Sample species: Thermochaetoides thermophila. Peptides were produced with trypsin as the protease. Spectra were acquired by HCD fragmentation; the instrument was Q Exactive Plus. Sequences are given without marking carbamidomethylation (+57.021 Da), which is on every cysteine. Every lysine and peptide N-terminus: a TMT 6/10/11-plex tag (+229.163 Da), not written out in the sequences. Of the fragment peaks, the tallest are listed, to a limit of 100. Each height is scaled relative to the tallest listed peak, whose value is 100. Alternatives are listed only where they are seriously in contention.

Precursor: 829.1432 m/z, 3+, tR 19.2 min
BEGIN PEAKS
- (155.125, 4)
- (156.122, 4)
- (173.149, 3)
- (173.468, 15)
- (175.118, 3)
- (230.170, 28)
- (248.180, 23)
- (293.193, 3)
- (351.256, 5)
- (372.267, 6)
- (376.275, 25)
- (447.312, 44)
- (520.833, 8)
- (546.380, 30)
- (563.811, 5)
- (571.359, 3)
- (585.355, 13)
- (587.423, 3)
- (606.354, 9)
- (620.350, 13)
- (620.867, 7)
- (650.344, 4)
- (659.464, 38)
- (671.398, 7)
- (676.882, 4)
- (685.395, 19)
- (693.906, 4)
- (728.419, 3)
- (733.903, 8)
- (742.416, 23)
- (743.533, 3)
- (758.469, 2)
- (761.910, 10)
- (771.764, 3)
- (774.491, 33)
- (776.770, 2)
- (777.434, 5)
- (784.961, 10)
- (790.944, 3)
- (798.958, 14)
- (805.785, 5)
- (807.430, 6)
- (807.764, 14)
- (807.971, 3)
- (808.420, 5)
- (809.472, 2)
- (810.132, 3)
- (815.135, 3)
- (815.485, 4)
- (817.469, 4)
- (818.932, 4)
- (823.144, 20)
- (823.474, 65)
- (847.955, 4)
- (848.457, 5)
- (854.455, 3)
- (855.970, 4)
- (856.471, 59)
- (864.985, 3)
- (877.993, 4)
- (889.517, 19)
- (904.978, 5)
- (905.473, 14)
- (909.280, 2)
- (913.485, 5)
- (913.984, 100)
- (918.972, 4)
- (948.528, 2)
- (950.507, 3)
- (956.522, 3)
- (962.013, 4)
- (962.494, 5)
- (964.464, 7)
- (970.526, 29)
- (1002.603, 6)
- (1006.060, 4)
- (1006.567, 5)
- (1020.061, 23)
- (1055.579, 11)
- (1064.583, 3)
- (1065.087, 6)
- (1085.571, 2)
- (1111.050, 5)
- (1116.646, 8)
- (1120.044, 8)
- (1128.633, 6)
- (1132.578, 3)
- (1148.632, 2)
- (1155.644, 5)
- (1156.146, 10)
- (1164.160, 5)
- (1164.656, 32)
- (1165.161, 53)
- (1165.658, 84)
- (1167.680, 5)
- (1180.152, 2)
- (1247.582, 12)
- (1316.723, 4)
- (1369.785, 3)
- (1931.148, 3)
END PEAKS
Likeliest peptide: KRPAEEAENLDDLVAK - 99%
Mods: only the fixed ones
Chemical formula: C100[13C]12H188N25[15N]3O34
Theoretical neutral mass: 2484.4156 Da
Precursor error: -3.2 ppm
Backbone bonds with an ion: 12 of 15
Protein: FK506-binding protein 4 (FPR4, G0SC91)
Organism: Chaetomium thermophilum
Precursor neutral mass: 2484.408 Da
Residues whose order the peaks leave open: P3-E5, A7-E8
Annotated peaks: 376.275 is y1; 447.312 is y2; 546.380 is y3; 659.464 is y4; 774.491 is y5; 889.517 is y6; 1002.603 is y7; 1116.646 is y8; 1316.723 is y10; 587.423 is b1; 743.533 is b2; 372.267 is b2++; 520.833 is b5++; 585.355 is b6++; 1369.785 is b8; 685.395 is b8++; 742.416 is b9++; 798.958 is b10++; 856.471 is b11++; 913.984 is b12++; 970.526 is b13++; 1020.061 is b14++; 1055.579 is b15++; 676.882 is b8-NH3++; 733.903 is b9-NH3++; 847.955 is b11-NH3++; 904.978 is b12-H2O++; 905.473 is b12-NH3++; 962.013 is b13-NH3++; 823.144 is p-H2O+++; 823.474 is p-NH3+++; 230.170 is tag ion; 848.457 is b11-NH3++ isotope